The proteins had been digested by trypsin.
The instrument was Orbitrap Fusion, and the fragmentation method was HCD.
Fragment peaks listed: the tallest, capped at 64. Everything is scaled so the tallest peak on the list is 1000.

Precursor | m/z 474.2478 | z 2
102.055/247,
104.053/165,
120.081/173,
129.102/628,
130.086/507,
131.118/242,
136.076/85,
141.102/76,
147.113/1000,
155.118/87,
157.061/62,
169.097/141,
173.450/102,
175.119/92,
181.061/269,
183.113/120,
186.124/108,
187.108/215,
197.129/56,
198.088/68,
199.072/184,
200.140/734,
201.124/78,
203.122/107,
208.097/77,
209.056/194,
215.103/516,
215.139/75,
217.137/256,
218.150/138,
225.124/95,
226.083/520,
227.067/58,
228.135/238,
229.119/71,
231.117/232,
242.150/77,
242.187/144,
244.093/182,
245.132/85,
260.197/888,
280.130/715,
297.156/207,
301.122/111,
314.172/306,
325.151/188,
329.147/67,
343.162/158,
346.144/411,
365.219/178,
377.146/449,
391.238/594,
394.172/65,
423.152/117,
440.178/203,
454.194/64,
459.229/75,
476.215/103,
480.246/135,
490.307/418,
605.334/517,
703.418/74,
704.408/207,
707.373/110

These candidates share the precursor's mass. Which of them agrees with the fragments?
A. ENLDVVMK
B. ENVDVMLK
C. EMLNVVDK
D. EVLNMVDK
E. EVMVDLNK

B
Matched b and y ions: 3 for A, 8 for B, 1 for C, 2 for D and 4 for E.

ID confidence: confident
Matched peaks:
a1	102.055
immonium M	104.053
y1-H2O	129.102
y1-NH3	130.086
y1	147.113
b2-H2O	226.083
b2-NH3	227.067
y2-H2O	242.187
b2	244.093
y2	260.197
internal VDV	314.172
b3-H2O	325.151
internal NVD	329.147
b3	343.162
internal DVM	346.144
y3	391.238
b4-H2O	440.178
internal DVML	459.229
y4	490.307
y5	605.334
y6	704.408